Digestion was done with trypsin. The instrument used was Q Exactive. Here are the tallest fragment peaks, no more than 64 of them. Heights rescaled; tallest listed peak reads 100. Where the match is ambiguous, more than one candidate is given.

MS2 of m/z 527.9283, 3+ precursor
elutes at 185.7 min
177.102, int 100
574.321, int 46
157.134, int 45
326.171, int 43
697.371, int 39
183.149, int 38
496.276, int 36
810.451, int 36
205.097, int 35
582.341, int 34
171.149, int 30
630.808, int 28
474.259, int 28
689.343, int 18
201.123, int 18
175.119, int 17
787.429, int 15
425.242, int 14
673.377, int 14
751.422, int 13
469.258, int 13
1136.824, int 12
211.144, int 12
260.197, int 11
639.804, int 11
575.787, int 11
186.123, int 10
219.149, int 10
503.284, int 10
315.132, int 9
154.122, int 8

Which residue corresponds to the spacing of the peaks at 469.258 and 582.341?
Difference 113.083, in line with leucine or isoleucine (L/I) (residue mass 113.084).

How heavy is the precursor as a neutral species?
First m/z − 1.00728, then × 3: 1580.763 Da.

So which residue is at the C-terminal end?
Arginine, symbol R.

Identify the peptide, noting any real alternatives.
GFVEDSHLDLFFR (confidence 99%)

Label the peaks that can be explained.
175.119 [y1], 469.258 [y3], 582.341 [y4], 697.371 [y5], 810.451 [y6], 474.259 [y7++], 639.804 [y10++], 689.343 [y11++], 205.097 [b2], 177.102 [a2]

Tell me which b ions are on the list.
b2.

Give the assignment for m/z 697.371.
The ion y5 gives the peak at m/z 697.371; it corresponds to the last 5 residues (DLFFR), charge 1+.

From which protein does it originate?
Probable outer membrane protein (PA2760, Q9I083), residues 29 to 41.